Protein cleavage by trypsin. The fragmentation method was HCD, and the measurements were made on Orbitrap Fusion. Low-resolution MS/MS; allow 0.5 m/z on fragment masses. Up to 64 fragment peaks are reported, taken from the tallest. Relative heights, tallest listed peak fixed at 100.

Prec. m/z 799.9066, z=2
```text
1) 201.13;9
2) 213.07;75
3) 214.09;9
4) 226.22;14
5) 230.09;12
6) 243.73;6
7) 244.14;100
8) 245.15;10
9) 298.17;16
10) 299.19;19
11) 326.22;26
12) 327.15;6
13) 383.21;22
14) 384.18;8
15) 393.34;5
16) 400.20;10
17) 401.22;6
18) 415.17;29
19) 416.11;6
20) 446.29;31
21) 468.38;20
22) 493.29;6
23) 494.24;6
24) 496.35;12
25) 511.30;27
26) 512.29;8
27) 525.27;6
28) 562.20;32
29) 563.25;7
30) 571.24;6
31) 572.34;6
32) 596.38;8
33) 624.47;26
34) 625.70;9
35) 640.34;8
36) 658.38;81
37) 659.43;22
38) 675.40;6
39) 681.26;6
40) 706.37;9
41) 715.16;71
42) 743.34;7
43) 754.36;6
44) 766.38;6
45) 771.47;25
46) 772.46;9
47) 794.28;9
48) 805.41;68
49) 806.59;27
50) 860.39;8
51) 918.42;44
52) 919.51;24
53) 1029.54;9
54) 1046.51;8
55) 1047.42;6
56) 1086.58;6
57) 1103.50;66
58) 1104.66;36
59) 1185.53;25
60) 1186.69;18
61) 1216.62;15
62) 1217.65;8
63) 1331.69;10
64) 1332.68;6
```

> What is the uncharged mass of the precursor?
Take the m/z, subtract 1.00728, multiply what remains by 2, and you get 1597.799 Da.

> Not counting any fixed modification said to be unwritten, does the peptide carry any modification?
No, nothing to report.

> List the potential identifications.
GLPDIGQIFPDSDPK
Conf.: 99%

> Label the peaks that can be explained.
ion	m/z
y2	244.14
y6	658.38
y13^2+	715.16
y7	805.41
y10	1103.50
y8	918.42
y10 13C	1104.66
y4	446.29
y7 13C	806.59
y14^2+	771.47
y8 13C	919.51
b4	383.21
y6 13C	659.43
a5	468.38
y11	1216.62
y2-H2O	226.22
b5	496.35
y12	1331.69
y9-NH3	1029.54
y11 13C	1217.65
b4 13C	384.18
y9	1046.51
y6-H2O	640.34
b7	681.26
y12 13C	1332.68
y9 13C	1047.42
a8	766.38
y10-NH3	1086.58
a6	525.27